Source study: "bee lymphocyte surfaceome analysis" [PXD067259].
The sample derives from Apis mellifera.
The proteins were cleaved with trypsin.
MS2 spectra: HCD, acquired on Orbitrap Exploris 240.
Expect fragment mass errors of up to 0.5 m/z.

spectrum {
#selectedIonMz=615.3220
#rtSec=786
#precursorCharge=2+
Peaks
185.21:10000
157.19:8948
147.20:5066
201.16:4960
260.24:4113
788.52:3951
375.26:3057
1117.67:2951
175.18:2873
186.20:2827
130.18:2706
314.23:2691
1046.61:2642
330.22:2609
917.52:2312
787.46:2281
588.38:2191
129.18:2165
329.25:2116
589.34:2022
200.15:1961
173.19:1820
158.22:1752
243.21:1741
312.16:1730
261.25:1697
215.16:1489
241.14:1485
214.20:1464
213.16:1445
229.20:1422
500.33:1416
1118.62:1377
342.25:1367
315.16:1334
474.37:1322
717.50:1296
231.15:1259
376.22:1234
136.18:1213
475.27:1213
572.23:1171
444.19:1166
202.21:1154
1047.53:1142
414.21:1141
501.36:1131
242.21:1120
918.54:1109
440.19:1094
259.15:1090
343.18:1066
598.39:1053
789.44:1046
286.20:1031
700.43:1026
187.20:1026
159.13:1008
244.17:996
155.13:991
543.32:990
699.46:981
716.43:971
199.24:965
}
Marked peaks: {"y1": 147.20, "y2": 260.24, "y3": 375.26, "y4": 474.37, "y5": 588.38, "y6": 716.43, "y7": 787.46, "b2": 185.21, "b3": 314.23, "y1-H2O": 129.18, "y2-NH3": 243.21, "a2": 157.19, "a3": 286.20}
Peptide: IAEEAQNVDIK, probability 99%
Modified residues: none
Formula: C52H88N14O20
Calculated mass: 1228.6299 Da
Share of listed intensity explained: 36%
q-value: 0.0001
Organism: Apis mellifera
Measured neutral mass: 1228.629 Da
Stretches of unproven order: I1-A2